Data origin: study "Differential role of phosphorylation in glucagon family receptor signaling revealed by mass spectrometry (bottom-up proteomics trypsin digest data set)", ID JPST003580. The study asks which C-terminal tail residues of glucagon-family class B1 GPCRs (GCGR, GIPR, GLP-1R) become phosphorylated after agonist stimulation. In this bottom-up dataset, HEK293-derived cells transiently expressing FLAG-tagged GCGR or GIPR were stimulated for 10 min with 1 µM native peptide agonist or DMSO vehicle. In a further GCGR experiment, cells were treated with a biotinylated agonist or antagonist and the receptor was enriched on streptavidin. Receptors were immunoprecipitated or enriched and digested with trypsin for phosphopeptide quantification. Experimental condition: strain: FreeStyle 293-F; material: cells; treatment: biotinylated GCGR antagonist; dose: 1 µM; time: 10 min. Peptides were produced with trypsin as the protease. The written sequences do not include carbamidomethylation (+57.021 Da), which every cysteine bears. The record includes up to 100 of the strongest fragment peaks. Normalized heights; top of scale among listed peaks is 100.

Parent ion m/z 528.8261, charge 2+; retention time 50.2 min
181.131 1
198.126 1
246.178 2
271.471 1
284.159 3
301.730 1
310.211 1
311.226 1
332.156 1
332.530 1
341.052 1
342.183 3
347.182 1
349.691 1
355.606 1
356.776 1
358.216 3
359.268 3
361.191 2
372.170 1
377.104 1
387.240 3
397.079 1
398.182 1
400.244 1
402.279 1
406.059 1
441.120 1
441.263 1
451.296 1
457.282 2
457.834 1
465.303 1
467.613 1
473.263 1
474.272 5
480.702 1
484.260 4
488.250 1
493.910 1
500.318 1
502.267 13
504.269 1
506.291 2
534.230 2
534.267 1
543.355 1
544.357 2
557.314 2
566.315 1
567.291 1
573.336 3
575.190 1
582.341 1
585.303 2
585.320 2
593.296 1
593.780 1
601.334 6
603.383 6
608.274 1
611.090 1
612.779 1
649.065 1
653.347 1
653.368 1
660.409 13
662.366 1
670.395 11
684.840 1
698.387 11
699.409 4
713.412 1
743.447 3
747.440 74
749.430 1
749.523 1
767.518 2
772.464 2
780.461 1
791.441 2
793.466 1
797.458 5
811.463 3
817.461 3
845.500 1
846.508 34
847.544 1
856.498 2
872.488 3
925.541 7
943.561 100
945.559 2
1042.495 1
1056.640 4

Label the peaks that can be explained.
mz,ion
246.178,y2 +VK
359.268,y3 +L
603.383,y5 +PF
660.409,y6 +G
747.440,y7 +S
846.508,y8 +V
943.561,y9 +P
310.211,b3 +IPV
698.387,b7
811.463,b8 +L
925.541,y9-H2O
793.466,b8-H2O
670.395,a7
1056.640,precursor
284.159,int PVS
457.282,int PFLV
585.303,int PVSGPF

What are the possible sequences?
IPVSGPFLVK, firm, 99%

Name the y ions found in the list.
y2, y3, y5, y6, y7, y8 and y9.

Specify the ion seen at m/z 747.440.
m/z 747.440: y7, the last 7 residues (SGPFLVK), charge 1+.